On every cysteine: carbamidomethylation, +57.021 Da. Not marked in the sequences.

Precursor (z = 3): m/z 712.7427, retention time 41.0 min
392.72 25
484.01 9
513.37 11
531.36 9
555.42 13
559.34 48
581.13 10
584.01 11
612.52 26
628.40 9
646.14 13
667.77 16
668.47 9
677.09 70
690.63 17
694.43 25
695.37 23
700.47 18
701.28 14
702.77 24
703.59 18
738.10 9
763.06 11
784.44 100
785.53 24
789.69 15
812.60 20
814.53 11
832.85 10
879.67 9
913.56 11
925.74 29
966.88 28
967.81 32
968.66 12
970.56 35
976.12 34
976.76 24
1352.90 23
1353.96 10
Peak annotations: y5 = 559.34, y7 = 784.44, y7 2+ = 392.72, y8 = 913.56, y9 = 970.56, y14 2+ = 763.06, y15 2+ = 812.60, y17 2+ = 925.74, y18 2+ = 976.12, b5 = 513.37, b9 = 966.88, b11 2+ = 584.01, b13 = 1352.90, b13 2+ = 677.09, b15 2+ = 789.69, b9 2+ or b14 3+ = 484.01, b6 or b12 2+ = 612.52, y7 isotope = 785.53, b13 isotope = 1353.96
Rank 1: GKTLIVKLISIGEPQPDATR (0.90)
Modified residues: none | Formula: C95H166N26O29 | Mass error: -11.8 ppm | Matched intensity: 62% | Backbone bonds with an ion: 9 of 19 | Protein: Pyruvate carboxylase (pyc, Q9KWU4) | Protein positions: 1023-1042 | Observed mass: 2135.206 Da

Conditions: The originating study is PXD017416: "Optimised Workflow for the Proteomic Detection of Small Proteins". Organism(s): Bacillus subtilis subsp. subtilis str. 168. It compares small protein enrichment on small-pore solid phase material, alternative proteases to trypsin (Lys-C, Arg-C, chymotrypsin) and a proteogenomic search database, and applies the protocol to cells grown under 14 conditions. Sample details: strain: 168 trp+; material: cells (intracellular proteins); extract: Arg-C digest; method: LTQ Orbitrap Elite, CID. Protease: trypsin. Fragmentation was carried out by CID. MS2 resolution: low (0.5 m/z tolerance).